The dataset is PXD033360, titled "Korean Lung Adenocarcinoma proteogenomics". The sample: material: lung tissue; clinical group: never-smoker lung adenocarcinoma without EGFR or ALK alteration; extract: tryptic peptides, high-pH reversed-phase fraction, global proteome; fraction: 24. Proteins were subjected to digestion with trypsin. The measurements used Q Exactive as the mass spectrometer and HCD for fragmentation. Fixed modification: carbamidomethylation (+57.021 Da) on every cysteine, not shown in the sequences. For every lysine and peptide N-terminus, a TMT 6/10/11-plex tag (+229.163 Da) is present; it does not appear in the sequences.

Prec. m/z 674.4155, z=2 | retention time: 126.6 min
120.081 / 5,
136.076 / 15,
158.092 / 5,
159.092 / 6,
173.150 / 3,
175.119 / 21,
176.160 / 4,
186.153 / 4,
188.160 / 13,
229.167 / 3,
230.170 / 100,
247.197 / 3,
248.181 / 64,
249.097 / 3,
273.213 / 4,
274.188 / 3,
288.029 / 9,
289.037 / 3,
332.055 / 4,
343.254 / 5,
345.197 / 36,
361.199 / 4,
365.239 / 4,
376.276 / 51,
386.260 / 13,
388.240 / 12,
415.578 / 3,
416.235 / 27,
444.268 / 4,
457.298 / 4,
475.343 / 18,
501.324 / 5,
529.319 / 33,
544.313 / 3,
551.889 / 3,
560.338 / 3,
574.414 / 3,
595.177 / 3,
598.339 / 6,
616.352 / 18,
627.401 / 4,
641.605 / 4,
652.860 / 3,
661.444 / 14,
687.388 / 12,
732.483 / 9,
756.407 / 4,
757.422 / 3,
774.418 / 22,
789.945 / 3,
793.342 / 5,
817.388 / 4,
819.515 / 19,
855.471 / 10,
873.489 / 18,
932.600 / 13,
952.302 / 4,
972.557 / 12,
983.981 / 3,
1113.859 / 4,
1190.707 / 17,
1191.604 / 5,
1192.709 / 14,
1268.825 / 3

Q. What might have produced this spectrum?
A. DALSASVVK
Conf.: 99%

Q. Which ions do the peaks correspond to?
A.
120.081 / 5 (?),
136.076 / 15 (?),
158.092 / 5 (?),
159.092 / 6 (?),
173.150 / 3 (?),
175.119 / 21 (?),
176.160 / 4 (?),
186.153 / 4 (?),
188.160 / 13 (?),
229.167 / 3 (?),
230.170 / 100 (whole tag),
247.197 / 3 (?),
248.181 / 64 (?),
249.097 / 3 (?),
273.213 / 4 (?),
274.188 / 3 (?),
288.029 / 9 (?),
289.037 / 3 (?),
332.055 / 4 (?),
343.254 / 5 (?),
345.197 / 36 (b(1)),
361.199 / 4 (?),
365.239 / 4 (?),
376.276 / 51 (y(1)),
386.260 / 13 (?),
388.240 / 12 (a(2)),
415.578 / 3 (?),
416.235 / 27 (b(2)),
444.268 / 4 (?),
457.298 / 4 (?),
475.343 / 18 (y(2)),
501.324 / 5 (a(3)),
529.319 / 33 (b(3)),
544.313 / 3 (?),
551.889 / 3 (?),
560.338 / 3 (?),
574.414 / 3 (y(3)),
595.177 / 3 (?),
598.339 / 6 (b(4)-18),
616.352 / 18 (b(4)),
627.401 / 4 (?),
641.605 / 4 (?),
652.860 / 3 (?),
661.444 / 14 (y(4)),
687.388 / 12 (b(5)),
732.483 / 9 (y(5)),
756.407 / 4 (b(6)-18),
757.422 / 3 (?),
774.418 / 22 (b(6)),
789.945 / 3 (?),
793.342 / 5 (?),
817.388 / 4 (?),
819.515 / 19 (y(6)),
855.471 / 10 (b(7)-18),
873.489 / 18 (b(7)),
932.600 / 13 (y(7)),
952.302 / 4 (?),
972.557 / 12 (b(8)),
983.981 / 3 (?),
1113.859 / 4 (?),
1190.707 / 17 (?),
1191.604 / 5 (?),
1192.709 / 14 (?),
1268.825 / 3 (?)

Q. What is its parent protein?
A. Secreted phosphoprotein 24 (SPP2, Q13103), residues 42 to 50.

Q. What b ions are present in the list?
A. b1, b2, b3, b4, b5, b6, b7 and b8.

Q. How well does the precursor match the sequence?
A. Expected m/z 674.4160; deviation -0.8 ppm.